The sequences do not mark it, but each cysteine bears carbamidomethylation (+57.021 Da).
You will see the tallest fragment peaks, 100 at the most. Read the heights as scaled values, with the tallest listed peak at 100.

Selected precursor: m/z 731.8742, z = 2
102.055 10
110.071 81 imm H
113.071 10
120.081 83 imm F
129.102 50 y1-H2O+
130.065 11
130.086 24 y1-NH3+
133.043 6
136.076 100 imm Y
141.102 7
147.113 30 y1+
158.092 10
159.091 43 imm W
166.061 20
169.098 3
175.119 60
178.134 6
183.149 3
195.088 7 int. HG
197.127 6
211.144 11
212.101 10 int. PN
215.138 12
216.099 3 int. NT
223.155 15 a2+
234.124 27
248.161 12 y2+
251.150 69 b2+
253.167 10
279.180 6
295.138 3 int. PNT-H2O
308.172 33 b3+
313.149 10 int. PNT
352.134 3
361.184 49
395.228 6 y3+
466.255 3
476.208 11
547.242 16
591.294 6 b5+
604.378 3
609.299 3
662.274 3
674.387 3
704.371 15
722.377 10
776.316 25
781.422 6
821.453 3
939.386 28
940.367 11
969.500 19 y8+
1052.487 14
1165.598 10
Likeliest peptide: LHGWPNTYVFTK
Chance of being right: 0.99
Modifications: none
Elemental formula: C71H99N17O17
Mass error: -4.5 ppm
Cleavages seen: 7 of 11
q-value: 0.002

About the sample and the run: This sample is of Arabidopsis thaliana origin. Sample conditions: strain: Col-0; material: roots; treatment: naphthyl acetic acid; dose: 5 µM; time: 3 days after treatment (17 days growth); medium: 0.3x Murashige and Skoog, 1% sucrose, liquid; extract: anti-GFP co-immunoprecipitation of crosslinked microsomes. Proteins were digested with trypsin. For these measurements the instrument was Q Exactive.